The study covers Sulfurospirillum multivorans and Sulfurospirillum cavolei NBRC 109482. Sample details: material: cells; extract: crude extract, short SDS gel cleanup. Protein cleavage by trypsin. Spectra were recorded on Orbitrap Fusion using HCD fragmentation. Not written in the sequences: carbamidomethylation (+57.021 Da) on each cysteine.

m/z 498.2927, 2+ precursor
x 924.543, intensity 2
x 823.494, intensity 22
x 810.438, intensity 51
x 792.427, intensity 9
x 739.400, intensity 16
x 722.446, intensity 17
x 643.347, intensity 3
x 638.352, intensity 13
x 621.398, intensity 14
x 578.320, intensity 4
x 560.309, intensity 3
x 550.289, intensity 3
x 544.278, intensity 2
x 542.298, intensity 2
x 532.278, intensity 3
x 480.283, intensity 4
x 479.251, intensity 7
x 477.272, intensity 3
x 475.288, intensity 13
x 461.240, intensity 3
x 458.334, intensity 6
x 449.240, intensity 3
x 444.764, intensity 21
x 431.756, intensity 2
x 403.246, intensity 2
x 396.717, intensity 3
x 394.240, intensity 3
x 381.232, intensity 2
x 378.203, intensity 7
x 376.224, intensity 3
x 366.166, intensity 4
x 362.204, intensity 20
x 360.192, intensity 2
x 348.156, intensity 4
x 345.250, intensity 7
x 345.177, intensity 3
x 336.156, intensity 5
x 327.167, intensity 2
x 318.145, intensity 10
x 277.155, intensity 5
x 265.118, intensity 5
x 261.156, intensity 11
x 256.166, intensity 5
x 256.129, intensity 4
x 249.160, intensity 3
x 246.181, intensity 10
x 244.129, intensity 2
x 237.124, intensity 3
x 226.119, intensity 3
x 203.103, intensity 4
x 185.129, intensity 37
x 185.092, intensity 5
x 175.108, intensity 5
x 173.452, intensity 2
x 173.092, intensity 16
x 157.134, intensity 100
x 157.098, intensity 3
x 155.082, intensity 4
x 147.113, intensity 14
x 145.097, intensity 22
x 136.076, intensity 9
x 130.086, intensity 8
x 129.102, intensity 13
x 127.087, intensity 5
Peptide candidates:
* ATTTYLVVK [near certain, 99%]
Formula: C46H78N10O14
Theoretical neutral mass: 994.5699 Da
Bonds covered: 8 of 8
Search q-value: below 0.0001
From protein: DUF1847 domain-containing protein (SMUL_1464, A0AA86AM23)
Residues the ladder does not order: none
Identified fragments: y1 (147.113); y2 (246.181); y3 (345.250); y4 (458.334); y5 (621.398); y6 (722.446); y7 (823.494); y8 (924.543); b2 (173.092); y1-H2O (129.102); y1-NH3 (130.086); y7-H2O++ (403.246); b2-H2O (155.082); b3-H2O (256.129); a2 (145.097); int TTY-H2O (348.156); int TYL-H2O (360.192); int TTY (366.166); int YLV (376.224); int TYL (378.203); int TYLV (477.272); int TTYL (479.251); imm Y (136.076)
Probably mixed in: AIATYLTNK (2+, m/z 497.78): b2 (185.129); b3 (256.166); y2 (261.156); y3 (362.204); y4 (475.288); y5 (638.352); y6 (739.400); y7 (810.438)